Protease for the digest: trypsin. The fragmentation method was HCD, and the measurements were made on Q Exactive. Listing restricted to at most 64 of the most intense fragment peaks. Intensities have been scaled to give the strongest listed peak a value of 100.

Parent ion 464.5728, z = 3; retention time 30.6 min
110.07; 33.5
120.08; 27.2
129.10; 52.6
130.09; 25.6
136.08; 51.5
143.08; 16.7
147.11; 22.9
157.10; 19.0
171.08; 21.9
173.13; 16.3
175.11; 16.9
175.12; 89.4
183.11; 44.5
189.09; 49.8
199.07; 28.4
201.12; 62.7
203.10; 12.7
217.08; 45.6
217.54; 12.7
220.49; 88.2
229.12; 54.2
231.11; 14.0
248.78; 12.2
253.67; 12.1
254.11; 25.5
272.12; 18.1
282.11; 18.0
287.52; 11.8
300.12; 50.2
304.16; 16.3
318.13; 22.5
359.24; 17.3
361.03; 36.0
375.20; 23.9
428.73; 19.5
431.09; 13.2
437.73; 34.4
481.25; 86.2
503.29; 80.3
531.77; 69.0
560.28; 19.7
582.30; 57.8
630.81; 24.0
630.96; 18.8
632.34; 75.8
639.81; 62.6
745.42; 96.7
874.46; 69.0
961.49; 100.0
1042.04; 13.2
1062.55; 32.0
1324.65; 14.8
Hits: {"IDTTSELEKAER": "secure"}
Modifications: none
Molecular formula: C57H98N16O24
Calculated monoisotopic mass: 1390.6940 Da
Error: +1.9 ppm
Backbone bonds with an ion: 11 of 11
Residues the ladder does not order: none
Annotated peaks: 171.08 -> int TS-H2O | 175.11 -> int TT-CO | 175.12 -> y1 | 189.09 -> int TS | 199.07 -> int DT-H2O | 201.12 -> a2 | 203.10 -> int TT | 217.08 -> int DT | 229.12 -> b2 | 300.12 -> int DTT-H2O | 304.16 -> y2 | 318.13 -> int DTT | 375.20 -> y3 | 428.73 -> y7-H2O++ | 437.73 -> y7++ | 481.25 -> y8++ | 503.29 -> y4 | 531.77 -> y9++ | 582.30 -> y10++ | 630.81 -> y11-H2O++ | 632.34 -> y5 | 639.81 -> y11++ | 745.42 -> y6 | 874.46 -> y7 | 961.49 -> y8 | 1062.55 -> y9